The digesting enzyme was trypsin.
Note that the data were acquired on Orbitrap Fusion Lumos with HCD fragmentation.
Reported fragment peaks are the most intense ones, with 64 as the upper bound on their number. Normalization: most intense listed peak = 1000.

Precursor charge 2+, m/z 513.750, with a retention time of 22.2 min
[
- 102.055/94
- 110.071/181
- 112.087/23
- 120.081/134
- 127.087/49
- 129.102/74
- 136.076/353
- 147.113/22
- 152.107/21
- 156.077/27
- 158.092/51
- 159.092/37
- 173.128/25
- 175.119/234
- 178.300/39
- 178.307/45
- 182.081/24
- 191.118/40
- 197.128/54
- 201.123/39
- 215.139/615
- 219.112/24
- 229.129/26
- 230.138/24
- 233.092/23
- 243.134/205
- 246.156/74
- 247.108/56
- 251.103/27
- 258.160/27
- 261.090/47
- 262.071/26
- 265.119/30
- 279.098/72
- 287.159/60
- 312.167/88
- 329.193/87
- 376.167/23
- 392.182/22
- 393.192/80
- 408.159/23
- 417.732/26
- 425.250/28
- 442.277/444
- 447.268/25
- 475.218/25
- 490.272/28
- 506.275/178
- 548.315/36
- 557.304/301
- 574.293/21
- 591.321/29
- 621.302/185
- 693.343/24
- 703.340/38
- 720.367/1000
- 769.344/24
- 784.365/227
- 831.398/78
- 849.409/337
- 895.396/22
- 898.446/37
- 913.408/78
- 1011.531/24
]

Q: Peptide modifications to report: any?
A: Yes. Modification list: oxidation on M6.

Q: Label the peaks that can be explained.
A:
  102.055 imm. E
  112.087 imm. R-NH3
  136.076 imm. Y
  158.092 y(1)-NH3
  175.119 y(1)
  215.139 a(2)
  229.129 y(2)-NH3
  243.134 b(2)
  246.156 y(2)
  329.193 y(3)-CH4SO
  376.167 y(3)-NH3
  392.182 internal-YDI
  393.192 y(3)
  442.277 y(4)-CH4SO
  506.275 y(4)
  557.304 y(5)-CH4SO
  621.302 y(5)
  720.367 y(6)-CH4SO
  784.365 y(6)
  849.409 y(7)-CH4SO
  895.396 y(7)-H2O
  913.408 y(7)

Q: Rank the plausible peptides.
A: {"LEYDIM(+15.99)AR": "99%"}

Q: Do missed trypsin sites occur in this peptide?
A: None.

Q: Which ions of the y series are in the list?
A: y1, y2, y3, y4, y5, y6 and y7.